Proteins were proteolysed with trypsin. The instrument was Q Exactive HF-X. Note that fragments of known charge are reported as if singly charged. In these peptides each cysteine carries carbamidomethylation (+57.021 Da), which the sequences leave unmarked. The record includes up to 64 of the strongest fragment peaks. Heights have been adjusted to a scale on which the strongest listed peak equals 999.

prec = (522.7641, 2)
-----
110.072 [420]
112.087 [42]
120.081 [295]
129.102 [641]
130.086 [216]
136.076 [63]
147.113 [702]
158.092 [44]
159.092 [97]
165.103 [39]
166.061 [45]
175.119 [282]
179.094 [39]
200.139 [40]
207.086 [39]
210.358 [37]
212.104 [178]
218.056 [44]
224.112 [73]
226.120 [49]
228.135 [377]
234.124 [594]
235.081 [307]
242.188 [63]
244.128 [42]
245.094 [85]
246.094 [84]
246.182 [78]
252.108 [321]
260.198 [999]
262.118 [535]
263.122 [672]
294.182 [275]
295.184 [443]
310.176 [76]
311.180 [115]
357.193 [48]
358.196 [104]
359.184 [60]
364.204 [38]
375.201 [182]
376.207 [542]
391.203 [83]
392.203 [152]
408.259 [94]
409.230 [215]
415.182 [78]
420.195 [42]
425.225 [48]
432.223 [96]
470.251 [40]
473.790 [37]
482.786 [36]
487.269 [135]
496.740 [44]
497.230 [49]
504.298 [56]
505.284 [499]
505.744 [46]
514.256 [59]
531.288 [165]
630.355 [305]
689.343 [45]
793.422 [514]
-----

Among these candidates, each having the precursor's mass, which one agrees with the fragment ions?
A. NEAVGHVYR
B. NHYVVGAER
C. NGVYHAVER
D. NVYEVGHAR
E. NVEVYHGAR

Which one? B, NHYVVGAER.

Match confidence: 99%
Peak labels:
ion	m/z
immonium H	110.072
immonium R-NH3	112.087
immonium Y	136.076
y1-NH3	158.092
y1	175.119
a2	224.112
VGA internal	228.135
b2-NH3	235.081
b2	252.108
y3-H2O	357.193
y3	375.201
y4	432.223
precursor-NH3++	514.256
y5	531.288
y6	630.355
y7	793.422